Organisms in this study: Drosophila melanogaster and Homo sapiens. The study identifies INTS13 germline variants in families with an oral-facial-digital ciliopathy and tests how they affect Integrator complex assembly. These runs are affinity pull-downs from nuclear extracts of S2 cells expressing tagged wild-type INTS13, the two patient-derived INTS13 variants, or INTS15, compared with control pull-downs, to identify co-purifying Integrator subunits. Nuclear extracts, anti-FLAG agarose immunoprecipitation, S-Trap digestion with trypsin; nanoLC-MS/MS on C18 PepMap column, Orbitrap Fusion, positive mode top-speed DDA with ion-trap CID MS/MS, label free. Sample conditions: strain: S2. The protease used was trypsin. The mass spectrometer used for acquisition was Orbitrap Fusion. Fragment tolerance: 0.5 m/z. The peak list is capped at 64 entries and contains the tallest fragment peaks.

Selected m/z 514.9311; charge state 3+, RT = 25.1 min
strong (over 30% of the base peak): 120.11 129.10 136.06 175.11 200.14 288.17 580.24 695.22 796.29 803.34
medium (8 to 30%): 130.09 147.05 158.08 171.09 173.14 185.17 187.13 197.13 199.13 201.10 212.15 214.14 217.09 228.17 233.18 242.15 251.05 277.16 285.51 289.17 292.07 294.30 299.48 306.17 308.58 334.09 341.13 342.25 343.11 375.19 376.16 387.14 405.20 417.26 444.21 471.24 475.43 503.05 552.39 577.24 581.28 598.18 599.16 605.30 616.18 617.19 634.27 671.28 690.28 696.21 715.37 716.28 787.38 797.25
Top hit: QLYQTLTDYEIR
Estimated probability: 0.99
Elemental formula: C69H107N17O23; Mass error: -0.7 ppm; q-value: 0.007; Species: Drosophila melanogaster; Neutral mass: 1541.771 Da; Order not shown by the fragments: Q1-L2, Q4-T5
Ion assignments: imm(Y) at 136.06, y1-NH3 at 158.08, y1 at 175.11, a2 at 214.14, b2 at 242.15, y2 at 288.17, b3-H2O at 387.14, b3 at 405.20, y3 at 417.26, y4 at 580.24, y4 13C at 581.28, b5 at 634.27, y5 at 695.22, y5 13C at 696.21, y6 at 796.29, y6 13C at 797.25